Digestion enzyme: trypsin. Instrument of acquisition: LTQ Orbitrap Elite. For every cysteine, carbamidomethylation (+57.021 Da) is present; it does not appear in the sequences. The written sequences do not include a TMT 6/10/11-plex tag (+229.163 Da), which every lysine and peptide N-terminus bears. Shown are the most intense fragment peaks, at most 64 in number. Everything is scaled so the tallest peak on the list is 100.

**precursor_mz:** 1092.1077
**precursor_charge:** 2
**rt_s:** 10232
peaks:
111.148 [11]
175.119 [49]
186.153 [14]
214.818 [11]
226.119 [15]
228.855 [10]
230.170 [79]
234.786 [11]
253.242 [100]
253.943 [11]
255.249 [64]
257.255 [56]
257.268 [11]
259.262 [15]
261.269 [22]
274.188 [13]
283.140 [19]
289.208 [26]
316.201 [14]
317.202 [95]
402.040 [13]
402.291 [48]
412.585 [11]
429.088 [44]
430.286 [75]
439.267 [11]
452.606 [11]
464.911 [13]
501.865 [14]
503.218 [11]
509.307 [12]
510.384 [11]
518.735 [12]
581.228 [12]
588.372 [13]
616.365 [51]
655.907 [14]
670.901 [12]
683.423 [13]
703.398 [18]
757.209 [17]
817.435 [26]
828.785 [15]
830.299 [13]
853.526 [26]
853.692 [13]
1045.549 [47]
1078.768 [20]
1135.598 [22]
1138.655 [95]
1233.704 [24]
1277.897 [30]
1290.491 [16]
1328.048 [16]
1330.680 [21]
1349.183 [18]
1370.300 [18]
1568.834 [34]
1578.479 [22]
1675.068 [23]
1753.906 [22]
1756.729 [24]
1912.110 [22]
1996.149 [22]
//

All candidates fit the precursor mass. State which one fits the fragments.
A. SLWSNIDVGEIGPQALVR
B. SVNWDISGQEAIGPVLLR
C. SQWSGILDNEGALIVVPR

A

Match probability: 99%
Fragment assignments: y1 (175.119), intact tag (230.170), y2 (274.188), int(GPQ) (283.140), a1 (289.208), b1 (317.202), a2 (402.291), b2 (430.286), int(PQALV) (509.307), a3 (588.372), b3 (616.365), y6 (683.423), b4 (703.398), b5 (817.435), y8 (853.526), b7 (1045.549), y11 (1138.655), b10 (1330.680), y16 (1753.906)